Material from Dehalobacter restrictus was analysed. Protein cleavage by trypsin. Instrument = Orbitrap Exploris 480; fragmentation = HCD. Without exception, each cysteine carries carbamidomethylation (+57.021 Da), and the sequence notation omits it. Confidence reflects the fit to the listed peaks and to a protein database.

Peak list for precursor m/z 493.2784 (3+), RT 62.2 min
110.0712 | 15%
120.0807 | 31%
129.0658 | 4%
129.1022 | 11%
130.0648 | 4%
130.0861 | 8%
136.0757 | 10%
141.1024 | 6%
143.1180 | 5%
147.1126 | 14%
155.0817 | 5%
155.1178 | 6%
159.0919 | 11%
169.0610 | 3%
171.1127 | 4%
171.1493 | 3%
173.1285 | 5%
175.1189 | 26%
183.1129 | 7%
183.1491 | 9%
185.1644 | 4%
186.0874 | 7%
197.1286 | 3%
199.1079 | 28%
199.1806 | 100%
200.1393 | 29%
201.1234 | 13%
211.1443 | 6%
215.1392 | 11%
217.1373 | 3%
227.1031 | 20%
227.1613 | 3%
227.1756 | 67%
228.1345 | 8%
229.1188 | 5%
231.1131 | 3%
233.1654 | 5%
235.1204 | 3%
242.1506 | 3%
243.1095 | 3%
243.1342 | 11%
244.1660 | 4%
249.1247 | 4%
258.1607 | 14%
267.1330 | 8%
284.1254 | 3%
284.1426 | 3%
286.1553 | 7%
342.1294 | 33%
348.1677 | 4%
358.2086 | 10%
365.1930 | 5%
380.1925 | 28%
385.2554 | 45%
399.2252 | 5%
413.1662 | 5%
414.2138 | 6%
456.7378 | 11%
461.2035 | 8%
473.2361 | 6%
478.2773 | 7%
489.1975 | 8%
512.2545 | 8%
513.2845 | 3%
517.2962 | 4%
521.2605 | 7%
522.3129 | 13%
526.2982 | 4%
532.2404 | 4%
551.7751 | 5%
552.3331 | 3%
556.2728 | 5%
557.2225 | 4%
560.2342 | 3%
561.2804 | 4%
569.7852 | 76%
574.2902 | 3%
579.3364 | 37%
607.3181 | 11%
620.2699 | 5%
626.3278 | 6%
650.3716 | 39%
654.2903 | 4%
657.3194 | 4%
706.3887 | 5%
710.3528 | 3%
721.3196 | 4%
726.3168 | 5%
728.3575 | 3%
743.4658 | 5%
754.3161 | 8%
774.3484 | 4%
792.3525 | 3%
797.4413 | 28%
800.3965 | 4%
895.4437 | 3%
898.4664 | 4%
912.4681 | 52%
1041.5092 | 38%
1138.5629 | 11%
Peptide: ILLPEDFAGHPLR, probability 99%
Modified residues: none
Calculated mass: 1476.8089 Da
Share of listed intensity explained: 65%
Backbone bonds with an ion: 10 of 12
Protein: NADH-quinone oxidoreductase subunit C (nuoC, A0A857DHN7)
Precursor neutral mass: 1476.813 Da
Interpreted peaks: 110.07 imm(H); 120.08 imm(F); 129.07 int(AG); 175.12 y(1); 183.15 int(LP-CO); 199.11 int(PE-CO); 199.18 a(2); 211.14 int(LP); 227.10 int(PE); 227.18 b(2); 235.12 int(HP); 342.13 int(PED); 380.19 y(10) 3+; 385.26 y(3); 399.23 y(7) 2+; 456.74 y(8) 2+; 489.20 int(PEDF); 512.25 y(9)-H2O 2+; 521.26 y(9) 2+; 522.31 y(4); 560.23 int(PEDFA); 569.79 y(10) 2+; 579.34 y(5); 626.33 y(11) 2+; 650.37 y(6); 797.44 y(7); 895.44 y(8)-NH3; 912.47 y(8); 1041.51 y(9); 1138.56 y(10)